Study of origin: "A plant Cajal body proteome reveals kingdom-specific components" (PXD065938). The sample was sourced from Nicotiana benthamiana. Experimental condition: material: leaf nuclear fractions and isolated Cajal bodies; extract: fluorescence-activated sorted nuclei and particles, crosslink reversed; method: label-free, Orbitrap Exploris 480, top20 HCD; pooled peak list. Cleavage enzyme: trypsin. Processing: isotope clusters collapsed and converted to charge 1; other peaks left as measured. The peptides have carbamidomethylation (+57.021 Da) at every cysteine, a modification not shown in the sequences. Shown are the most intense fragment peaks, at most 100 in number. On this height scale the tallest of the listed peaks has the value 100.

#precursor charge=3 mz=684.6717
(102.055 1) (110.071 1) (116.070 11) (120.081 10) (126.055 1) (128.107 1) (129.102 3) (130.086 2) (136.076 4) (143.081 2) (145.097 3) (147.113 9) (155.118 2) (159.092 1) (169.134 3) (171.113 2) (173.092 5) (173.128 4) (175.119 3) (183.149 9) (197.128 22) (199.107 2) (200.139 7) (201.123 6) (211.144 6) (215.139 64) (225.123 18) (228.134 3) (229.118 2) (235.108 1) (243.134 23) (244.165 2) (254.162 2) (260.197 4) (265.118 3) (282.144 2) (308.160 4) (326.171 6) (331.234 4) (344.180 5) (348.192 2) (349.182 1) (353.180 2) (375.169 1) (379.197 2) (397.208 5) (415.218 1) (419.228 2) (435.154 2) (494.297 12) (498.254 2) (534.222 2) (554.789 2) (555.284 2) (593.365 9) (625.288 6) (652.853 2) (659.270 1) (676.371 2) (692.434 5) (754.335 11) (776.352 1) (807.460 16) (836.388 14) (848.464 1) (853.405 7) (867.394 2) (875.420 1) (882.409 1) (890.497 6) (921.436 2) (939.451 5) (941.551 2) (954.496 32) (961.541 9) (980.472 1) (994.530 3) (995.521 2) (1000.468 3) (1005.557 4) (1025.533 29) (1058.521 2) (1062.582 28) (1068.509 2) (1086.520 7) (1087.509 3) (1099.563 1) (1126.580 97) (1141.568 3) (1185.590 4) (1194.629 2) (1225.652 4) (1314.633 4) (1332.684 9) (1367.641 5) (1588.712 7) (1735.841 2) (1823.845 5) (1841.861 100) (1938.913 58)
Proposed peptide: IPPRPPCFSFVEFESSR (confidence 0.99)
Mods: only the fixed ones; Chemical formula: C94H138N24O26S; Calculated mass: 2050.9935 Da; Mass error: -0.1 ppm; Intensity explained: 29%; Backbone bonds with an ion: 10 of 16; Residues the ladder does not order: P3-R4, P5-F8, F13-E14
Identified fragments: 102.055 is imm E, 120.081 is imm F, 175.119 is y1, 183.149 is a2, 211.144 is b2, 349.182 is y3, 625.288 is y5, 754.335 is y6, 853.405 is y7, 921.436 is y15++, 939.451 is b16++, 1000.468 is y8, 1087.509 is y9, 1588.712 is y13, 1823.845 is y15-H2O, 1841.861 is y15, 1938.913 is y16